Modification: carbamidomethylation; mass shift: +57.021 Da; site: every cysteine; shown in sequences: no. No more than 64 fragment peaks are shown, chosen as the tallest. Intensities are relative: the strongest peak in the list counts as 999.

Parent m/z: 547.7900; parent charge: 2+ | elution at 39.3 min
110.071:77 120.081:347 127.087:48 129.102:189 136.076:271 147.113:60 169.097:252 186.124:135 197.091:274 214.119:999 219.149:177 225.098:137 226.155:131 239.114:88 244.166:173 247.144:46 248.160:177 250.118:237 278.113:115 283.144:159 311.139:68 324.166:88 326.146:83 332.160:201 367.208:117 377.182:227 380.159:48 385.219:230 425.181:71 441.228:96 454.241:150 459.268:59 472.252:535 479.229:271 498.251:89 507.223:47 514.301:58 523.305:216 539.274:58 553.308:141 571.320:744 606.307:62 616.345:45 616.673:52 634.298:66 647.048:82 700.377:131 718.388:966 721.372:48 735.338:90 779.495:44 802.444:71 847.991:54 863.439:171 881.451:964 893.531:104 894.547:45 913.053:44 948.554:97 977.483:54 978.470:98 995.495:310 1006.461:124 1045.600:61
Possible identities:
1) VNYFVSHTK, probability 90%
Formula: C51H75N13O14; Calculated monoisotopic mass: 1093.5556 Da; Error: +8.9 ppm; Explained intensity: 78%; Bond coverage: 8 of 8; Source protein: Signal-transducing adaptor protein 2 (STAP2, Q9UGK3); Location: 230-238; Measured neutral mass: 1093.565 Da
Peak annotations: immonium H = 110.071; immonium F = 120.081; y1-H2O+ = 129.102; immonium Y = 136.076; y1+ = 147.113; a2+ = 186.124; b2-NH3+ = 197.091; b2+ = 214.119; int(FV-CO) = 219.149; int(SH) = 225.098; int(HT) = 239.114; int(FV) = 247.144; y2+ = 248.160; int(NY-CO) = 250.118; int(NY) = 278.113; int(YF-CO) = 283.144; int(YF) = 311.139; int(VSH) = 324.166; int(SHT) = 326.146; y3-H2O+ = 367.208; b3+ = 377.182; y3+ = 385.219; int(NYF) = 425.181; y7++ = 441.228; y4-H2O+ = 454.241; y4+ = 472.252; y8++ = 498.251; b4-NH3+ = 507.223; precursor-NH3++ = 539.274; y5-H2O+ = 553.308; y5+ = 571.320; y6-H2O+ = 700.377; y6+ = 718.388; y7-H2O+ = 863.439; y7+ = 881.451; y8-H2O+ = 977.483; y8-NH3+ = 978.470; y8+ = 995.495

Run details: Sample species: Homo sapiens. Fragmented using HCD.